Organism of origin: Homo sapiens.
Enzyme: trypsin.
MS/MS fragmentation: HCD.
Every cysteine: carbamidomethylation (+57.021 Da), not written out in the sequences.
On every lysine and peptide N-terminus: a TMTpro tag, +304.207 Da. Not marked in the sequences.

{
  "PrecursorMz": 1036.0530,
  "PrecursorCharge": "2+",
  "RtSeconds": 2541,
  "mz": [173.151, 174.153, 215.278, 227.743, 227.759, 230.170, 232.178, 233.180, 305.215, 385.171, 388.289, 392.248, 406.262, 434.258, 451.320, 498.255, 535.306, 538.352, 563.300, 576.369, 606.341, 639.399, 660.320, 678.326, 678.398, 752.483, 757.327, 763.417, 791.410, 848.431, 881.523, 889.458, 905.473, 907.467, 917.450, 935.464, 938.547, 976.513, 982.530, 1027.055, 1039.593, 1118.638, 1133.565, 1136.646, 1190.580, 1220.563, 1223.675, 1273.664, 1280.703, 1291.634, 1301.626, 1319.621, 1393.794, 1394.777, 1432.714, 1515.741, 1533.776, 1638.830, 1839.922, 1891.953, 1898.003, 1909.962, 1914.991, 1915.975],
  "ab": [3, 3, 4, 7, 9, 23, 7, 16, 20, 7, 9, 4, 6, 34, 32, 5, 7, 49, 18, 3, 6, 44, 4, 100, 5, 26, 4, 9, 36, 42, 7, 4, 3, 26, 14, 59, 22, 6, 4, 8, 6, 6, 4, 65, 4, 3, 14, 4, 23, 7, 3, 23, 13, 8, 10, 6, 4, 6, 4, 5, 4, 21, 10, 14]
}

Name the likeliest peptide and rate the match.
1. EEDLGSPTGELTSK, probability 99%

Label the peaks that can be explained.
whole tag = 305.215, internal-PTGE = 385.171, a_1 = 406.262, b_1 = 434.258, y_1 = 451.320, internal-PTGEL = 498.255, a_2 = 535.306, y_2 = 538.352, b_2 = 563.300, y_3 = 639.399, b_3-H2O = 660.320, b_3 = 678.326, y_4 = 752.483, a_4 = 763.417, b_4 = 791.410, b_5 = 848.431, y_5 = 881.523, a_6 = 907.467, b_6-H2O = 917.450, b_6 = 935.464, y_6 = 938.547, precursor-H2O++ = 1027.055, y_7 = 1039.593, y_8-H2O = 1118.638, b_8 = 1133.565, y_8 = 1136.646, b_9 = 1190.580, y_9 = 1223.675, y_10 = 1280.703, a_10 = 1291.634, b_10-H2O = 1301.626, b_10 = 1319.621, y_11 = 1393.794, b_11 = 1432.714, b_12-H2O = 1515.741

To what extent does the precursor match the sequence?
The computed m/z is 1036.0562; the error is therefore -3.1 ppm.